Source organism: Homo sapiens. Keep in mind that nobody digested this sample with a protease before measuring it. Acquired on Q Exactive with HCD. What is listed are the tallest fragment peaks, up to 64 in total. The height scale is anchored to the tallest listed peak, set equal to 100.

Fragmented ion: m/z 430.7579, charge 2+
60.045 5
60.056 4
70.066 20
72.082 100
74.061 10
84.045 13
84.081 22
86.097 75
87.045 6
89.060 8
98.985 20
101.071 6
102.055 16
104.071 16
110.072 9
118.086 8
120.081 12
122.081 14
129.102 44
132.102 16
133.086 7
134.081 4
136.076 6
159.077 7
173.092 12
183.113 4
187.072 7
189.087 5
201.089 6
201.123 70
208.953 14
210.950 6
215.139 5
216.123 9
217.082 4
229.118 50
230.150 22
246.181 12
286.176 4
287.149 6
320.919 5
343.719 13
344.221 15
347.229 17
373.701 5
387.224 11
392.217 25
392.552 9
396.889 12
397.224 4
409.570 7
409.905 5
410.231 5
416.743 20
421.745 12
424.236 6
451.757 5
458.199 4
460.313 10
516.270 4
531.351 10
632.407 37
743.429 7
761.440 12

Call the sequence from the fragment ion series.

Converting the precursor at m/z 430.7579 (2+) to neutral mass gives 859.501 Da.

The y-ion series, read from the C-terminus, with a start of 19.018 (water plus a proton):
y1 118.086: +99.068 = V
y2 246.181: +128.095 = K
y3 347.229: +101.048 = T
y4 460.313: +113.084 = L/I
y5 531.351: +71.038 = A
y7 761.440: +230.089 = possibly E + T, or M + V (order not shown)
Remainder from the last y ion to MH+: 99.07 = V

Starting from a proton (1.007), the b series reads from the N-terminus:
b2 229.118: +228.111 = possibly D + L/I, or E + V, or M + P (order not shown)
b 743.429: +514.311 = residues left unassigned
Gap from the last b ion to MH+ - H2O: 99.07 = V

Given the precursor mass, the b ion at 229.118 and the y ion at 761.440 break bonds that are 129.04 apart: E
Given the precursor mass, the b ion at 229.118 and the y ion at 531.351 break bonds that are 101.05 apart: T

Match: VETAITKV, calculated mass 859.501 Da. The masses do not tell L from I, so that choice is not read from the ladders.

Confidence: 99%
Peak annotations: 72.082 -> immonium V, 74.061 -> immonium T, 84.045 -> immonium E-H2O, 84.081 -> immonium K-NH3, 86.097 -> immonium L/I, 102.055 -> immonium E, 118.086 -> y1, 173.092 -> int TA, 201.123 -> a2, 215.139 -> int IT, 229.118 -> b2, 230.150 -> int TK, 246.181 -> y2, 286.176 -> int TAI, 347.229 -> y3, 387.224 -> int TAIT, 460.313 -> y4, 531.351 -> y5, 743.429 -> b7, 761.440 -> y7